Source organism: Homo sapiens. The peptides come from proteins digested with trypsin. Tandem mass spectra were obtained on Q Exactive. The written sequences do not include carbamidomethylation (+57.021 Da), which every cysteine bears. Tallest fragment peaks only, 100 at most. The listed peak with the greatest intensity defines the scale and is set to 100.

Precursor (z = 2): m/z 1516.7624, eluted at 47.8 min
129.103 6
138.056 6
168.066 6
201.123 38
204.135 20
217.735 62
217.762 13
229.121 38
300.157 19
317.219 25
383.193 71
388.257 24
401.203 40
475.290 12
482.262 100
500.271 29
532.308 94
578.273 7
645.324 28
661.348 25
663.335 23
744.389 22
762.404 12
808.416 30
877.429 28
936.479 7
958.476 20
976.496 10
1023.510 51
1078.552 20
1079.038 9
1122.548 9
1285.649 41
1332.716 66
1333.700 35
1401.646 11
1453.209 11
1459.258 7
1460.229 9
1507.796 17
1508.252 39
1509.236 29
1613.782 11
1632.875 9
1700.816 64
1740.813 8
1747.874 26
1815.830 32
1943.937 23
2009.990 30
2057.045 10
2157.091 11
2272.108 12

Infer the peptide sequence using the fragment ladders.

A precursor at m/z 1516.7624 with charge 2+ means a neutral mass of 3031.510 Da.

The y series goes from the C-terminus, and its starting value is water plus a proton (19.018):
y2 204.135: +185.117 = a mass that would fit G + K
y3 317.219: +113.084 = L/I
y4 388.257: +71.038 = A
y5 475.290: +87.033 = S
y6 532.308: +57.018 = G
y7 661.348: +129.040 = E
y8 808.416: +147.068 = F
y9 936.479: +128.063 = Q
y10 1023.510: +87.031 = S
y12 1285.649: +262.139 = a mass that would fit V + Y
y? 1613.782: +328.133 = residues not identified by this step
y? 1700.816: +87.034 = S
y? 1815.830: +115.014 = D
y? 1943.937: +128.107 = K
Interval from the last y ion to the full peptide (MH+): 1088.58 = residues not identified by this step

b series, reading in from the N-terminus, initial value a proton (1.007):
b2 229.121: +228.114 = a mass that would fit D + L/I, or E + V
b3 300.157: +71.036 = A
b4 401.203: +101.046 = T
b5 500.271: +99.068 = V
b6 663.335: +163.064 = Y
b7 762.404: +99.069 = V
b8 877.429: +115.025 = D
b9 976.496: +99.067 = V
b? 1332.716: +356.220 = residues not identified by this step
b? 1632.875: +300.159 = residues not identified by this step

b 976.496 plus y 1943.937 differs from the neutral mass plus two protons by 113.09 = L/I
b 1632.875 plus y 1613.782 differs from the neutral mass plus two protons by 213.13 = a mass that would fit G + R
b 1632.875 plus y 1285.649 differs from the neutral mass plus two protons by 115.00 = D

Partial sequence: [gap 228.114]ATVYVDVLKDS[gap 213.13]D[gap 262.139]SQFEGSAL[gap 185.117]. Read L as L or I.

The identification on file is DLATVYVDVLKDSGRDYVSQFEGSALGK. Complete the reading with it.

The gap of 228.114 is DL, calculated 228.111.
The gap of 213.13 is GR, calculated 213.123.
The gap of 262.139 is YV, calculated 262.132.
The gap of 185.117 is GK, calculated 185.116.
Its calculated mass is 3031.514 Da, and the precursor gives 3031.510.

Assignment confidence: near certain
Identified fragments: b5-H2O = 482.26, y6 = 532.31, b4-H2O = 383.19, b12 = 1332.72, y16 = 1700.82, y10 = 1023.51, y12 = 1285.65, b4 = 401.20, precursor-NH3^2+ = 1508.25, a2 = 201.12, b2 = 229.12, y17 = 1815.83, y8 = 808.42, b18 = 2009.99, b5 = 500.27, b6-H2O = 645.32, b8 = 877.43, b16 = 1747.87, y7 = 661.35, y3 = 317.22, y4 = 388.26, b6 = 663.34, y18 = 1943.94, b7-H2O = 744.39, b9-H2O = 958.48, y2 = 204.14, y20^2+ = 1078.55, b3 = 300.16, y5 = 475.29, b7 = 762.40, y15 = 1613.78, b9 = 976.50, y19 = 2057.05, b15 = 1632.88, y27^2+ = 1459.26, y9 = 936.48, y1-H2O = 129.10